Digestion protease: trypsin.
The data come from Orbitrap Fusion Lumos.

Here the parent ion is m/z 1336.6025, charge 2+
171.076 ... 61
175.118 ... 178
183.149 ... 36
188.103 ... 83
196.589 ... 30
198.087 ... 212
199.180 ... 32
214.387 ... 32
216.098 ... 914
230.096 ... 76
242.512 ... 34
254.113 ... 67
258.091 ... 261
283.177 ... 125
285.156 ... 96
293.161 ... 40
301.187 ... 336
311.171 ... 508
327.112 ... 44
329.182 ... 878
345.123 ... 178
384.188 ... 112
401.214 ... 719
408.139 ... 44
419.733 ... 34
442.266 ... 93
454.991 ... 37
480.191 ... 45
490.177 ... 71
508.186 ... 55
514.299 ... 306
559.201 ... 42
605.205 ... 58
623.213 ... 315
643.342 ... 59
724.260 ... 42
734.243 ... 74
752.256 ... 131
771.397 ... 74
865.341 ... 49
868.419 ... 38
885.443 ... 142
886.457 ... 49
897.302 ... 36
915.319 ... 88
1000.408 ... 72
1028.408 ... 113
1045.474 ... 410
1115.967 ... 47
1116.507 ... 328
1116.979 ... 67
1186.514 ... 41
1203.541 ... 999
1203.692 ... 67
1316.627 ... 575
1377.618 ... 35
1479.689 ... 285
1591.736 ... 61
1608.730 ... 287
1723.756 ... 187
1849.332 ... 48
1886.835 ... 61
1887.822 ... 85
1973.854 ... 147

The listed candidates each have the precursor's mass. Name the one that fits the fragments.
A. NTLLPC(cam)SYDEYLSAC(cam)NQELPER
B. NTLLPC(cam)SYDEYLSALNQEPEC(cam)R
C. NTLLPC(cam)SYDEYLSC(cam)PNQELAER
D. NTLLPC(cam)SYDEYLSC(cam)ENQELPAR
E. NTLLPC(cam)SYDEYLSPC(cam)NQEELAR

A, sequence NTLLPC(cam)SYDEYLSAC(cam)NQELPER. Matched ions (b and y): 19 for A, 14 for B, 13 for C, 13 for D and 13 for E.

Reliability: almost certain
Fragment annotation: 175.118 (y1) | 188.103 (a2) | 198.087 (b2-18) | 216.098 (b2) | 230.096 (int PC(cam)-28) | 258.091 (int PC(cam)) | 301.187 (a3) | 311.171 (b3-18) | 327.112 (int PC(cam)S-18) | 329.182 (b3) | 345.123 (int PC(cam)S) | 384.188 (y3-17) | 401.214 (y3) | 408.139 (int YDE) | 442.266 (b4) | 508.186 (int PC(cam)SY) | 514.299 (y4) | 623.213 (int PC(cam)SYD) | 643.342 (y5) | 752.256 (int PC(cam)SYDE) | 771.397 (y6) | 868.419 (y7-17) | 885.443 (y7) | 1045.474 (y8) | 1115.967 (y18^2+) | 1116.507 (y9) | 1186.514 (y10-17) | 1203.541 (y10) | 1316.627 (y11) | 1479.689 (y12) | 1608.730 (y13) | 1723.756 (y14) | 1886.835 (y15) | 1973.854 (y16)